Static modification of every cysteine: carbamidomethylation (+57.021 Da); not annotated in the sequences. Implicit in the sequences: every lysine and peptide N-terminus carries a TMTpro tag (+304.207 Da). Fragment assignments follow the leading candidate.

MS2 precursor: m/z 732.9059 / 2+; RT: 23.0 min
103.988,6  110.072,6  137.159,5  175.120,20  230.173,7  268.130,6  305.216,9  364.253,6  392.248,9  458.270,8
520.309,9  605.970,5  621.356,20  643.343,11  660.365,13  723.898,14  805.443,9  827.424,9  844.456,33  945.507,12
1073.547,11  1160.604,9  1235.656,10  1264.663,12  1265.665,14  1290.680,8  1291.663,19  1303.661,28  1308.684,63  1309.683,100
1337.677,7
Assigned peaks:
- 844.456: y8+
- 175.120: y1+
- 621.356: b3+
- 723.898: prec-H2O++
- 660.365: y6+
- 945.507: y9+
- 643.343: y6-NH3+
- 1073.547: y10+
- 827.424: y8-NH3+
- 520.309: b2+
- 392.248: b1+
- 805.443: b5+
- 305.216: intact tag
- 1290.680: b10+
- 458.270: y4-H2O+
- 364.253: a1+
Interpretation: SQTPSPSTLSR
ID confidence: very strong
Modified residues: only the fixed ones | Mass error: +4.6 ppm | Share of listed intensity explained: 40% | Cleavages seen: 5 of 10 | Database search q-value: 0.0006 | Species: Mus musculus

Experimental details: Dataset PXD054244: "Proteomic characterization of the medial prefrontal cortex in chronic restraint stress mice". organism=Mus musculus. Recorded for this sample: material: medial prefrontal cortex. Peptides were generated by digestion with trypsin. The instrument in this experiment was Orbitrap Fusion Lumos.